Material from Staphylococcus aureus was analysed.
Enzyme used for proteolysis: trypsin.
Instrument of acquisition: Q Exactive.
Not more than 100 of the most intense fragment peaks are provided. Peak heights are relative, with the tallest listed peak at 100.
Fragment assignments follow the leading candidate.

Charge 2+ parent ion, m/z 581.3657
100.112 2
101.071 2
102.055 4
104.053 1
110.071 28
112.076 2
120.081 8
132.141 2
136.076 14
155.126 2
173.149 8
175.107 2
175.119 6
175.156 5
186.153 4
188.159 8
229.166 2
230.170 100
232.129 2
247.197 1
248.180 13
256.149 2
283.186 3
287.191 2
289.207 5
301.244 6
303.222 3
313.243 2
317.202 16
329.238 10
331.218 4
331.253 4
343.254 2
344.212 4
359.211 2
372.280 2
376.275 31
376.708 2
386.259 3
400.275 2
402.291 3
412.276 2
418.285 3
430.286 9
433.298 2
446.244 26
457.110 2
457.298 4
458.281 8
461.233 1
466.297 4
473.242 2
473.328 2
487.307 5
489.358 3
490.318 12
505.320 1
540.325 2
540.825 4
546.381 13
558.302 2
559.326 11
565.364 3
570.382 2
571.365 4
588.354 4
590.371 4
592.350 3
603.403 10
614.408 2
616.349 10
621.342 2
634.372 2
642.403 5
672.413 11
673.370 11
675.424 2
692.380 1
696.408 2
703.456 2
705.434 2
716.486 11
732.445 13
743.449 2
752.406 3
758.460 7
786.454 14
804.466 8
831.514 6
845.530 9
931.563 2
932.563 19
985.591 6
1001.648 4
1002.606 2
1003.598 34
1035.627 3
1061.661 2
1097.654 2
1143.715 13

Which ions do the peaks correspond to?
- 102.055: imm. E
- 230.170: intact tag
- 289.207: a1+
- 317.202: b1+
- 376.275: y1+
- 402.291: a2+
- 412.276: b2-H2O+
- 430.286: b2+
- 487.307: b3+
- 489.358: y2+
- 546.381: y3+
- 588.354: a4+
- 616.349: b4+
- 673.370: b5+
- 675.424: y4+
- 732.445: y5+
- 758.460: a6+
- 786.454: b6+
- 845.530: y6+

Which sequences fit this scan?
(tmt)-SLGEGIK(tmt) 0.99

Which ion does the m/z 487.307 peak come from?
m/z 487.307: b3+, the first 3 residues (SLG), charge 1+.

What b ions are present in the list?
b1, b2, b3, b4, b5 and b6.

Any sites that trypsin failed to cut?
No missed cleavages.